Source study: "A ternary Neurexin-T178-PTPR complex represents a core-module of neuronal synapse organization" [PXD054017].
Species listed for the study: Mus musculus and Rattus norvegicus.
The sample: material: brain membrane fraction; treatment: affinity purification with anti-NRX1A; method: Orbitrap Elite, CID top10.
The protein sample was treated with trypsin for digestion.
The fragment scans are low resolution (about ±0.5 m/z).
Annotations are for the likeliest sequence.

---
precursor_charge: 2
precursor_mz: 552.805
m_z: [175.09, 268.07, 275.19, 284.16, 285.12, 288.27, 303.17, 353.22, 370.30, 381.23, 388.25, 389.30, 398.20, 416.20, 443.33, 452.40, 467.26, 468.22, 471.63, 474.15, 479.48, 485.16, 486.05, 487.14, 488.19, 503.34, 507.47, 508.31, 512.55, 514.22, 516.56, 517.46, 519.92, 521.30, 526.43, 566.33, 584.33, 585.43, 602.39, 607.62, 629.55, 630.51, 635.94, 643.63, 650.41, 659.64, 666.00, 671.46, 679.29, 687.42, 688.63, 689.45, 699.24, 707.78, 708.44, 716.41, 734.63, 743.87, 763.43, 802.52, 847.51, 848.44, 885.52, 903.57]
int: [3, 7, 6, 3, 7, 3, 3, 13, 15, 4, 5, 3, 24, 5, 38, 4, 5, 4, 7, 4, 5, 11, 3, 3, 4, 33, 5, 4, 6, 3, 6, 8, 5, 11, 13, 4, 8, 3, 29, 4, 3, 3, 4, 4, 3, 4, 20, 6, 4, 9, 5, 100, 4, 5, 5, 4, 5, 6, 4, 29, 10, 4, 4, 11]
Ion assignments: y1 +R (175.09); y2 +L (288.27); y3 +T (389.30); y4 +N (503.34); y6 +SV (689.45); y7 +I (802.52); y8 +T (903.57); b3 +[+57.0215]-SGT (303.17); b4 +I (416.20); b7 +SVN (716.41); y6-H2O (671.46); y8-H2O (885.52); y8-H2O++ (443.33); b3-H2O (285.12); b4-H2O (398.20); b6-H2O (584.33); a3 (275.19); a4 (388.25); y5 or b6 (602.39)
Putative IDs:
1. [+57.0215]-SGTISVNTLR	70%
Measured neutral mass: 1103.595 Da